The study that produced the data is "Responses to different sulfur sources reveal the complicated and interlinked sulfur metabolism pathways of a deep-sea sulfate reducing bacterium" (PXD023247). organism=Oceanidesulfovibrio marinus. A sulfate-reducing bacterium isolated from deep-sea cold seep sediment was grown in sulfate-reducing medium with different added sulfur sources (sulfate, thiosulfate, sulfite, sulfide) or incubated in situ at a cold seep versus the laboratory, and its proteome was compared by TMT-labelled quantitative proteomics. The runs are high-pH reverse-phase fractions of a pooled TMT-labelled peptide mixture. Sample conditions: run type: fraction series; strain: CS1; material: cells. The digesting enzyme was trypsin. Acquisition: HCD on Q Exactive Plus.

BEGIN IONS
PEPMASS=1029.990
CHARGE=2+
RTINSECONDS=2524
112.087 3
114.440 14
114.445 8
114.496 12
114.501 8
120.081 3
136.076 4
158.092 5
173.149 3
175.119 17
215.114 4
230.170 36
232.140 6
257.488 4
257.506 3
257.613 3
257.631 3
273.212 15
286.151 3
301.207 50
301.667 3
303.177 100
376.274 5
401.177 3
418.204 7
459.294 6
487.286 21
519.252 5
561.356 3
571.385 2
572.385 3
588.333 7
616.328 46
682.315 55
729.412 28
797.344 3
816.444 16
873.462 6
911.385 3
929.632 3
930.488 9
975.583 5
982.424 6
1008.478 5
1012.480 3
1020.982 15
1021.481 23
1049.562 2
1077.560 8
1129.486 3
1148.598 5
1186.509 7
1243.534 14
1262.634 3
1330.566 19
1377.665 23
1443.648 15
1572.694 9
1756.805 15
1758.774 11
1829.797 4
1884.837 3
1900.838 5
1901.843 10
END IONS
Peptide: (tmt)-AWELSGGFANDYTDAGR [99%]
PTMs: a TMT 6/10/11-plex tag on the N-terminus; Elemental formula: C88[13C]4H132N23[15N]O30; Calculated monoisotopic mass: 2057.9646 Da; Backbone bonds with an ion: 16 of 16; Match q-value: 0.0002; Stretches of unproven order: none
Annotation: {"immonium R-NH3": 112.087, "immonium F": 120.081, "immonium Y": 136.076, "y1-NH3+": 158.092, "y1+": 175.119, "y2-NH3+": 215.114, "cleaved tag": 230.170, "y2+": 232.140, "a1+": 273.212, "y3-NH3+": 286.151, "b1+": 301.207, "y3+": 303.177, "y4-NH3+": 401.177, "y4+": 418.204, "a2+": 459.294, "b2+": 487.286, "y5+": 519.252, "a3+": 588.333, "b3+": 616.328, "y6+": 682.315, "b4+": 729.412, "y7+": 797.344, "b5+": 816.444, "b6+": 873.462, "y8+": 911.385, "b7+": 930.488, "y9+": 982.424, "precursor-H2O++": 1020.982, "precursor-NH3++": 1021.481, "a8+": 1049.562, "b8+": 1077.560, "y10+": 1129.486, "b9+": 1148.598, "y11+": 1186.509, "y12+": 1243.534, "b10+": 1262.634, "y13+": 1330.566, "b11+": 1377.665, "y14+": 1443.648, "y15+": 1572.694, "b14+": 1756.805, "y16+": 1758.774}